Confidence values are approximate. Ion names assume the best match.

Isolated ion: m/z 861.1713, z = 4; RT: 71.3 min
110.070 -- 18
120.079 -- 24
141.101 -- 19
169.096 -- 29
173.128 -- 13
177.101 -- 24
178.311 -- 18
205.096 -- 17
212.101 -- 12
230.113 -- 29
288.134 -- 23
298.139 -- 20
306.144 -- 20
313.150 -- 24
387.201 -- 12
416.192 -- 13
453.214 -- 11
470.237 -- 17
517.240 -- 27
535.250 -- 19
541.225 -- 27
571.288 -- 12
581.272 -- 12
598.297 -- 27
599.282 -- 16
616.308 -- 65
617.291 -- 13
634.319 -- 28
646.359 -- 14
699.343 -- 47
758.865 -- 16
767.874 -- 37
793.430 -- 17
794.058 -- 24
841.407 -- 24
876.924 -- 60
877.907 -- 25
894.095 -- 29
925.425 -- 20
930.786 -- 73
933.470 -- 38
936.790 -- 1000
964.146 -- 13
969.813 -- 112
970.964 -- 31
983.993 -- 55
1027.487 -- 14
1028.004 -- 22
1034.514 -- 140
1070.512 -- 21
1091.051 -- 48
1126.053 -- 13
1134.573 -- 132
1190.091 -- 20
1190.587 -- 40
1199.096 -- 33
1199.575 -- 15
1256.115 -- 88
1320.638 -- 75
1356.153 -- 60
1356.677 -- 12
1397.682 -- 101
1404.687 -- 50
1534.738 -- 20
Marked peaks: y6 (646.359), y7 (793.430), y10 (1199.575), y12 (1397.682), y12^2+ (699.343), y13 (1534.738), y13^2+ (767.874), y14^2+ (841.407), y15^2+ (876.924), y16^2+ (933.470), y17^2+ (983.993), y18^2+ (1034.514), y19^2+ (1091.051), y20^2+ (1134.573), y21^2+ (1199.096), y22^2+ (1256.115), y23^2+ (1320.638), y24^2+ (1356.153), y25^2+ (1404.687), y25^3+ (936.790), y26^3+ (969.813), b2 (205.096), b3 (306.144), b5 (535.250), b6 (634.319), y8-NH3^2+ (470.237), y13-H2O^2+ (758.865), y20-NH3^2+ (1126.053), y21-H2O^2+ (1190.091), y21-NH3^2+ (1190.587), b3-H2O (288.134), b4-H2O (416.192), b5-H2O (517.240), b6-H2O (616.308), b6-NH3 (617.291), b10-H2O (1027.487), a2 (177.101), int PA-CO (141.101), int PA (169.096), int TQ-H2O (212.101), int TQ (230.113), int PAE (298.139), int PAENE (541.225), H immonium (110.070), F immonium (120.079)
Best match: GFTQTVPAENESLTTIAFHPTENYFATGNRK (99%)
Precursor mass error: -2.2 ppm; Intensity explained: 87%; Order not fixed by the main ion series: G1-F2, Q4-T5, P20-T21, E22-Y24, A26-K31

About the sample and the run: Species listed for the study: Yarrowia lipolytica and Rhodotorula toruloides. The sample: strain: IFO0880; material: cells; method: label-free data-dependent acquisition, Orbitrap Fusion Lumos. Proteins were proteolysed with trypsin. The peptide ions were fragmented by HCD.